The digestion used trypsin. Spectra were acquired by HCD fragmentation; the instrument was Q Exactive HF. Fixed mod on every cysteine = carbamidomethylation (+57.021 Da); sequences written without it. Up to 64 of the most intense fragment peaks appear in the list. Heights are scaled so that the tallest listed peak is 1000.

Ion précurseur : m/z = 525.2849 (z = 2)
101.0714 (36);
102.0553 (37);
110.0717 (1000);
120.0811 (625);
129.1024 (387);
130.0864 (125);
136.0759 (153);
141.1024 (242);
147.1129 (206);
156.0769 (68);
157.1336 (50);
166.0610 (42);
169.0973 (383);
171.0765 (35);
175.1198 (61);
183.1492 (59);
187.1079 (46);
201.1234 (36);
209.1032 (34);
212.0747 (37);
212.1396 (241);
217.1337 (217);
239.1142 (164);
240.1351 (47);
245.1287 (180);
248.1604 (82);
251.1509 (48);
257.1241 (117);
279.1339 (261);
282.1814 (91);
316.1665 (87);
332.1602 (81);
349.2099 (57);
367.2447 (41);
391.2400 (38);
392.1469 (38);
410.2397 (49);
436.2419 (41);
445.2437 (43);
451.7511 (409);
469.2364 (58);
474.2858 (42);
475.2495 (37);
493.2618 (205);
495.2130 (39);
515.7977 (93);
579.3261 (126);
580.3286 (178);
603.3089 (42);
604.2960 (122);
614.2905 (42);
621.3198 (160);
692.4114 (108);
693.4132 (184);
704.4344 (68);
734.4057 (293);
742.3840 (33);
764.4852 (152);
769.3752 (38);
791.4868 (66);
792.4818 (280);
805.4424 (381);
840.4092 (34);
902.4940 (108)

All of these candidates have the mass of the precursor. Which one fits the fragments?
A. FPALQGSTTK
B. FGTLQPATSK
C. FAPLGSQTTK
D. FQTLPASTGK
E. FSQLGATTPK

FPALQGSTTK, option A.

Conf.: confident, 99%
Marked peaks: y1 = 147.1129, y2 = 248.1604, y3 = 349.2099, y4 = 436.2419, y5 = 493.2618, y6 = 621.3198, y7 = 734.4057, y8 = 805.4424, y9 = 902.4940, y9++ = 451.7511, b2 = 245.1287, b3 = 316.1665, y1-H2O = 129.1024, y1-NH3 = 130.0864, y5-H2O = 475.2495, y6-H2O = 603.3089, y6-NH3 = 604.2960, a2 = 217.1337, internal PAL = 282.1814, internal PALQ = 410.2397, Imm-Q = 101.0714, Imm-F = 120.0811